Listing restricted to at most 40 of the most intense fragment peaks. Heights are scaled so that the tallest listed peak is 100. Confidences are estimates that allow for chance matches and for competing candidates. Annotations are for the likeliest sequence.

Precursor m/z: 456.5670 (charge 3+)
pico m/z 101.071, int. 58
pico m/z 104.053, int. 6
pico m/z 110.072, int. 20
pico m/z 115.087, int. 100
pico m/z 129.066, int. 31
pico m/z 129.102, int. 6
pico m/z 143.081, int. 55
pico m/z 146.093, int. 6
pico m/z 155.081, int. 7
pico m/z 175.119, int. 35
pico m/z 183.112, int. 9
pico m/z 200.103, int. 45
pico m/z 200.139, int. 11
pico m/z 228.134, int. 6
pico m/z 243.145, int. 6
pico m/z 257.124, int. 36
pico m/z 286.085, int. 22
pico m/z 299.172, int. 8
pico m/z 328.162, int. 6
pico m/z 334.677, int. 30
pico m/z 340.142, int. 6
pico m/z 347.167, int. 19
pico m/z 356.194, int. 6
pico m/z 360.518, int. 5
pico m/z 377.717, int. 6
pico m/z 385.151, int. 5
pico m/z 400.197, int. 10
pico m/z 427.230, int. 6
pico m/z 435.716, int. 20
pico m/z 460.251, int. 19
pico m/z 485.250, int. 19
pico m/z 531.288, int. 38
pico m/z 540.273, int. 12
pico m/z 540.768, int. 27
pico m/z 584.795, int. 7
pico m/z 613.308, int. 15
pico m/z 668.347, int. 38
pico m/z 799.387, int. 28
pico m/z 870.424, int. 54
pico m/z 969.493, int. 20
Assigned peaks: y1 +R at 175.12, y3 +GD at 347.17, y4 +I at 460.25, y5 +A at 531.29, y6 +H at 668.35, y6++ at 334.68, y7 +M at 799.39, y7++ at 400.20, y8 +A at 870.42, y8++ at 435.72, y9 +V at 969.49, y9++ at 485.25, y11++ +AQ at 584.80, y12++ +G at 613.31, b2 +AA at 143.08, b3 +G at 200.10, y10-H2O++ at 540.27, y10-NH3++ at 540.77, a2 at 115.09, AG internal at 129.07, QV-CO internal at 200.14, QV internal at 228.13, GAQ internal at 257.12, AQV internal at 299.17, AGAQ internal at 328.16, AMH internal at 340.14, GAQV internal at 356.19, Imm-Q at 101.07, Imm-M at 104.05, Imm-H at 110.07
Possible sequences: {"AAGAQVAMHAIGDR": "near certain, 99%"}
Modifications: none
Calculated monoisotopic mass: 1366.6776 Da
Explained intensity: 91%
Backbone bonds with an ion: 10 of 13
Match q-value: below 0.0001
Protein match: Metal-dependent hydrolase (CCNA_00695, A0A0H3C7L1)
Location: 340-353
Organism: Caulobacter vibrioides
Observed mass: 1366.679 Da

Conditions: The sample derives from Caulobacter vibrioides. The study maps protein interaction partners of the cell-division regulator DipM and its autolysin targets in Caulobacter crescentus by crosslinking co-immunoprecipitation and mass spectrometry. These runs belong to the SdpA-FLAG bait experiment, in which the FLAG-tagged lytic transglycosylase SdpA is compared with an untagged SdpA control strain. The sample: strain: NA1000 derivative; material: cells; extract: anti-FLAG co-immunoprecipitation after formaldehyde crosslinking. Proteins were proteolysed with trypsin. MS instrument: Q Exactive Plus | fragmentation: HCD.